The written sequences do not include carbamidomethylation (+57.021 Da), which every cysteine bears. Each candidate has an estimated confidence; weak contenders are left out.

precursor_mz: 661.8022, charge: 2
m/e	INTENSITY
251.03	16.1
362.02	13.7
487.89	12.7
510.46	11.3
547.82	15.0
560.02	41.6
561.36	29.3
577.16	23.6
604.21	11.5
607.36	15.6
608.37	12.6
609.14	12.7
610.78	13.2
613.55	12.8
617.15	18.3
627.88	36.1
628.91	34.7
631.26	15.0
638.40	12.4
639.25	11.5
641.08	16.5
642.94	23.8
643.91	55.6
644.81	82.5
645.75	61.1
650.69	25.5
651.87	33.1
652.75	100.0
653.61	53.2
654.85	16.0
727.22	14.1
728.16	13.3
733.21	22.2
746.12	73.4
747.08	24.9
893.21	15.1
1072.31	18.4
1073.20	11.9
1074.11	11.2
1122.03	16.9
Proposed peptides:
* SLDNFGEENAAR | 0.40
* another sequence or form | 0.60
Fragment annotation: 652.75 (precursor-H2O^2+), 746.12 (y7), 560.02 (y5), 747.08 (y7 isotope), 577.16 (b5), 617.15 (b6-NH3), 893.21 (y8)

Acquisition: The peptides come from proteins digested with trypsin. Precursors were fragmented using CID. Fragment masses are of low resolution, good to about 0.5 m/z.